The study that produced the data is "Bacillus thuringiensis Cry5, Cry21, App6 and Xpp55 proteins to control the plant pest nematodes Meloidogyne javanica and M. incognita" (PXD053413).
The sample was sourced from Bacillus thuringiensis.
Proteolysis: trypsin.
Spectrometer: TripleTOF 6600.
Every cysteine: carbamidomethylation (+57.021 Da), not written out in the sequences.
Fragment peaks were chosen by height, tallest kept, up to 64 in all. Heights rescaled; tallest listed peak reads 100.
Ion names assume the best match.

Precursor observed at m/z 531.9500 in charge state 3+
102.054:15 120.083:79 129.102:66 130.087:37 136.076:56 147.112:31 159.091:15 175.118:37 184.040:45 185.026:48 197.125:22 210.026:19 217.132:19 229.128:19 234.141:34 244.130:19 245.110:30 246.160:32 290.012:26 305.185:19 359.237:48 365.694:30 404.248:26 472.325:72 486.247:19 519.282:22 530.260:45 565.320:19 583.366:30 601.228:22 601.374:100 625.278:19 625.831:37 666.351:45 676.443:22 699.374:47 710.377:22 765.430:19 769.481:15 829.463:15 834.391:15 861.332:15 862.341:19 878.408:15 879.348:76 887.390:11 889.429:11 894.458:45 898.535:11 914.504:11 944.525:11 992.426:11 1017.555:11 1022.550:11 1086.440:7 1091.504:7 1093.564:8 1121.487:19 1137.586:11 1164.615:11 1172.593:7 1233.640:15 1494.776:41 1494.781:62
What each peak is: y_1 = 147.11, y_2 = 234.14, y_3 = 305.19, y_4 = 404.25, y_5 = 519.28, y_6 = 666.35, y_8 = 894.46, y_9 = 1022.55, y_10 = 1137.59, y_11^2 = 625.83, y_12^2 = 699.37, y_13 = 1494.78, b_2 = 197.13, y_1-H2O = 129.10, y_1-NH3 = 130.09, y_11-NH3 = 1233.64, b_10-H2O = 1172.59, E immonium = 102.05, F immonium = 120.08
Top candidate: VPFLDKEVFDVASK, 90%
Formula: C75H116N16O22 | Intensity explained: 35% | Backbone bonds with an ion: 12 of 13 | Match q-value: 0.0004 | Measured neutral mass: 1592.828 Da